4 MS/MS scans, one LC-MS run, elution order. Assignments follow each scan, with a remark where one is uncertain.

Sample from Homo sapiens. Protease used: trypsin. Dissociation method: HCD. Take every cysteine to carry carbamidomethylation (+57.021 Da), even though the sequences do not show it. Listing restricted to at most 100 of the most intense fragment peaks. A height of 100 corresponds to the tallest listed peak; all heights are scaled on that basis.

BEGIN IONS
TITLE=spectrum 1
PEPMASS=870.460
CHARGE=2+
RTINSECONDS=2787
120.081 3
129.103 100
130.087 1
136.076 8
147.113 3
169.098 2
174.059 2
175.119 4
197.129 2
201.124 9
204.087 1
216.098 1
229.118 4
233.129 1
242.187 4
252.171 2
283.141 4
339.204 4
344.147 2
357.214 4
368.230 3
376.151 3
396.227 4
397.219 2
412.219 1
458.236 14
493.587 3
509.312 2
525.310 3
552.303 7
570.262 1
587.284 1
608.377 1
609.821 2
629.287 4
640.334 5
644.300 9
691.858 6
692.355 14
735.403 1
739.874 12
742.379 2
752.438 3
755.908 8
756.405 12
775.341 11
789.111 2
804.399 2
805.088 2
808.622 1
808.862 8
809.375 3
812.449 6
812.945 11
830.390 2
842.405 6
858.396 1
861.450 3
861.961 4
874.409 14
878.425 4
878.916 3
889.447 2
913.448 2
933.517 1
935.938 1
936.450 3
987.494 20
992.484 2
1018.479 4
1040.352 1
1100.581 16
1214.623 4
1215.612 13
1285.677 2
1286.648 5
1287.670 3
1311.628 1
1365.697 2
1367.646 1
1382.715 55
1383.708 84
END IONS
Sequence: DLKPAN[+0.9840]ILVMGEGPER (0.80); or DLKPANILVMGEGPER at M+1 (0.10)
Assignments under the best match:
| m/z | ion |
|---|---|
| 169.098 | internal PA |
| 175.119 | y1 |
| 201.124 | a2 |
| 229.118 | b2 |
| 242.187 | internal LK |
| 339.204 | b3-18 |
| 357.214 | b3 |
| 412.219 | internal KPAN[+0.9840] |
| 458.236 | y4 |
| 525.310 | b5 |
| 570.262 | y5-17 |
| 587.284 | y5 |
| 640.334 | b6 |
| 644.300 | y6 |
| 692.355 | y13(2+) |
| 735.403 | b7-18 |
| 756.405 | y14(2+) |
| 775.341 | y7 |
| 812.945 | y15(2+) |
| 861.450 | p-18(2+) |
| 874.409 | y8 |
| 987.494 | y9 |
| 1100.581 | y10 |
| 1215.612 | y11 |
| 1286.648 | y12 |
| 1365.697 | y13-18 |
| 1383.708 | y13 |

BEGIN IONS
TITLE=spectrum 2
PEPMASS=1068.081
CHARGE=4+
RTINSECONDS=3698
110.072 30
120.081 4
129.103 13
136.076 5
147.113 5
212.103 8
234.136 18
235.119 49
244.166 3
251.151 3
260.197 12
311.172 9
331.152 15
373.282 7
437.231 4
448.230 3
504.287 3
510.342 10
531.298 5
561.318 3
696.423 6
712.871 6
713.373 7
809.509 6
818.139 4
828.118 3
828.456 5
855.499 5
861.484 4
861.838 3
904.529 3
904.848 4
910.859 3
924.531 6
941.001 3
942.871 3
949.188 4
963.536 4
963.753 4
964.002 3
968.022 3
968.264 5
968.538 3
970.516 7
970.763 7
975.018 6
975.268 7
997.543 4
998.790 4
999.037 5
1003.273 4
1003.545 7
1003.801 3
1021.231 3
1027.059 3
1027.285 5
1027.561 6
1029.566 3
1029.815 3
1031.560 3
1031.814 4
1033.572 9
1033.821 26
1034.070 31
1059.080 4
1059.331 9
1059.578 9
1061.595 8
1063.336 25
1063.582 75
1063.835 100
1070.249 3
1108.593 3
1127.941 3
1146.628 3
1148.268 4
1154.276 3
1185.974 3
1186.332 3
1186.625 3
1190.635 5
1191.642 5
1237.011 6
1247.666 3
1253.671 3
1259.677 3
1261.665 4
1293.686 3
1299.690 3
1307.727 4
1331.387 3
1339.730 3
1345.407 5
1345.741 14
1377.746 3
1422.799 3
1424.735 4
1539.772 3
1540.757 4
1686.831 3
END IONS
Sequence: HPNVISLQKVFLSHADRKVWLLFDYAEHDLWHIIK at M+1 (0.90)
Modifications: none
Calculated monoisotopic mass: 4267.2847 Da
Backbone bonds with an ion: 18 of 34
Protein: Cyclin-dependent kinase 8 (CDK8, P49336)
Residues the ladder does not order: N3-V4, S6-D16, R17-L22
Assignments:
| m/z | ion |
|---|---|
| 110.072 | H immonium |
| 120.081 | F immonium |
| 129.103 | y1-18 |
| 136.076 | Y immonium |
| 147.113 | y1 |
| 212.103 | internal PN |
| 235.119 | b2 |
| 251.151 | internal HI |
| 260.197 | y2 |
| 311.172 | internal PNV |
| 331.152 | b3-18 |
| 373.282 | y3 |
| 437.231 | internal LWH |
| 448.230 | b4 |
| 510.342 | y4 |
| 531.298 | y8(2+) |
| 561.318 | b5 |
| 696.423 | y5 |
| 712.871 | y11(2+) |
| 713.373 | y11(2+) iso1 |
| 809.509 | y6 |
| 828.118 | y19(3+) |
| 828.456 | y19(3+) iso1 |
| 861.484 | b22(3+) |
| 924.531 | y7 |
| 963.536 | b17-17(2+) |
| 1027.561 | b18-17(2+) |
| 1033.572 | y34(4+) |
| 1033.821 | y34(4+) iso1 |
| 1034.070 | y34(4+) iso2 |
| 1061.595 | y8 |
| 1063.336 | p-18(4+) |
| 1063.582 | p-17(4+) |
| 1063.835 | p-17(4+) iso1 |
| 1190.635 | y9 |
| 1191.642 | b30(3+) |
| 1253.671 | b31(3+) |
| 1261.665 | y10 |
| 1345.407 | y33(3+) |
| 1345.741 | y33(3+) iso1 |
| 1377.746 | y34(3+) |
| 1422.799 | b24(2+) |
| 1424.735 | y11 |
| 1539.772 | y12 |
| 1686.831 | y13 |

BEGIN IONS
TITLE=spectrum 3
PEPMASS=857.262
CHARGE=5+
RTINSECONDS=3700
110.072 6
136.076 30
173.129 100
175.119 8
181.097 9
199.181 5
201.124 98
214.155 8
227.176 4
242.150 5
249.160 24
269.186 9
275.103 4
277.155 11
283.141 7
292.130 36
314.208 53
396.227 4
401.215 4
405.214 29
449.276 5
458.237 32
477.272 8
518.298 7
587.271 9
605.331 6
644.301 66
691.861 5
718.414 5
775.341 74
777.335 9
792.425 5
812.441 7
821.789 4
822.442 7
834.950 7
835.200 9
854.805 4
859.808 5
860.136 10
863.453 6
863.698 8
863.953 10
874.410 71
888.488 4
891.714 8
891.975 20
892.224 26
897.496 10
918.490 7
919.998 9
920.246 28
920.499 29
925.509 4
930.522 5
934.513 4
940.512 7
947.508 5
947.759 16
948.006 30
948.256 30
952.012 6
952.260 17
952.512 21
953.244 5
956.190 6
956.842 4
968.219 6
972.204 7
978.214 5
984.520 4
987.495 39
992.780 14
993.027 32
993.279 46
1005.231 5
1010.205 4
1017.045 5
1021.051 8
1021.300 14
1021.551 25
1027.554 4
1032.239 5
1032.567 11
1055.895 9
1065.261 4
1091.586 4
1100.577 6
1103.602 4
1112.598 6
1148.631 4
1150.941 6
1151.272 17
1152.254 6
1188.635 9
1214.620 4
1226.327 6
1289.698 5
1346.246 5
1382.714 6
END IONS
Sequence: SLLYQILDGIHYLHANWVLHRDLKPANILVMGEGPER at M+1 (0.90)
Modifications: none
Calculated monoisotopic mass: 4280.2681 Da
Backbone bonds with an ion: 20 of 36
Residues the ladder does not order: S1-L2, G9-I10, Y12-H20, R21-K24, P25-A26, G32-E33, P35-E36
Assignments:
| m/z | ion |
|---|---|
| 110.072 | H immonium |
| 136.076 | Y immonium |
| 173.129 | a2 |
| 175.119 | y1 |
| 199.181 | internal LL-28 |
| 201.124 | b2 |
| 214.155 | internal QI-28 |
| 227.176 | internal LL |
| 242.150 | internal QI |
| 249.160 | internal LY-28 |
| 277.155 | internal LY |
| 283.141 | internal PAN |
| 292.130 | internal YQ |
| 314.208 | b3 |
| 396.227 | internal PANI |
| 401.215 | y3 |
| 405.214 | internal LYQ |
| 449.276 | a4 |
| 458.237 | y4 |
| 477.272 | b4 |
| 518.298 | internal LLYQ |
| 605.331 | b5 |
| 644.301 | y6 |
| 691.861 | y13(2+) |
| 718.414 | b6 |
| 775.341 | y7 |
| 874.410 | y8 |
| 948.006 | y17(2+) |
| 987.495 | y9 |
| 1010.205 | y26(3+) |
| 1055.895 | y27(3+) |
| 1100.577 | y10 |
| 1112.598 | y29(3+) |
| 1150.941 | y30(3+) |
| 1151.272 | y30(3+) iso1 |
| 1188.635 | y31(3+) |
| 1214.620 | y11 |
| 1226.327 | y32(3+) |
| 1382.714 | y13 |

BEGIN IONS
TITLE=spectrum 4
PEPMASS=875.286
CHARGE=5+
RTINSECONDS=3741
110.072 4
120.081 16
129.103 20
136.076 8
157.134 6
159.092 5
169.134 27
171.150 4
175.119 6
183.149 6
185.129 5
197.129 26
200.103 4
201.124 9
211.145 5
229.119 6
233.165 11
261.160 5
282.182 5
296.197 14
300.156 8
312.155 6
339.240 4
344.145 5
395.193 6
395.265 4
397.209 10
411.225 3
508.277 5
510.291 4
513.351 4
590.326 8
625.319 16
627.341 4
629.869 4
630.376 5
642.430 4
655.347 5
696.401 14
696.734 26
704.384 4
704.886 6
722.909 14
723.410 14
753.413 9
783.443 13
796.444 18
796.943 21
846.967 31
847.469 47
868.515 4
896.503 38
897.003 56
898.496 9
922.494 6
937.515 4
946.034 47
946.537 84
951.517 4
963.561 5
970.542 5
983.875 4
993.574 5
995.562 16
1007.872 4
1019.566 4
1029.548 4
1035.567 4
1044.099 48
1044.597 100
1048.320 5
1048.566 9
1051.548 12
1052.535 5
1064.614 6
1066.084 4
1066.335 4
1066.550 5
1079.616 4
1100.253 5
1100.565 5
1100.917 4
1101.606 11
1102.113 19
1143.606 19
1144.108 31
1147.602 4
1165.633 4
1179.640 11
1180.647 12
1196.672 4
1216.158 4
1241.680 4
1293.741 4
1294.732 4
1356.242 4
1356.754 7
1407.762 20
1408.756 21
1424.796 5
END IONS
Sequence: IADMGFARLFNSPLKPLADLDPVVVTFWYRAPELLLGAR (0.90)
Modifications: none
Calculated monoisotopic mass: 4371.3606 Da
Backbone bonds with an ion: 15 of 38
Residues the ladder does not order: I1-A2, M4-K15, P16-D19, Y29-E33, L34-A38
Assignments:
| m/z | ion |
|---|---|
| 120.081 | F immonium |
| 136.076 | Y immonium |
| 157.134 | a2 |
| 159.092 | W immonium |
| 175.119 | y1 |
| 185.129 | b2 |
| 282.182 | internal PLA |
| 296.197 | internal PVV |
| 300.156 | b3 |
| 312.155 | internal DPV |
| 339.240 | internal PLK |
| 344.145 | internal DLD |
| 395.265 | internal PVVV |
| 397.209 | internal PLAD |
| 411.225 | internal DPVV |
| 510.291 | internal PLADL |
| 625.319 | internal PLADLD |
| 629.869 | y11(2+) |
| 630.376 | y11(2+) iso1 |
| 642.430 | y6 |
| 696.401 | y18(3+) |
| 696.734 | y18(3+) iso1 |
| 722.909 | y12(2+) |
| 723.410 | y12(2+) iso1 |
| 796.444 | y13(2+) |
| 796.943 | y13(2+) iso1 |
| 846.967 | y14(2+) |
| 847.469 | y14(2+) iso1 |
| 896.503 | y15(2+) |
| 897.003 | y15(2+) iso1 |
| 937.515 | y16-17(2+) |
| 946.034 | y16(2+) |
| 946.537 | y16(2+) iso1 |
| 995.562 | y17(2+) |
| 1029.548 | b19(2+) |
| 1044.099 | y18(2+) |
| 1044.597 | y18(2+) iso1 |
| 1101.606 | y19(2+) |
| 1102.113 | y19(2+) iso1 |
| 1143.606 | b21(2+) |
| 1144.108 | b21(2+) iso1 |
| 1356.242 | y24(2+) |
| 1356.754 | y24(2+) iso1 |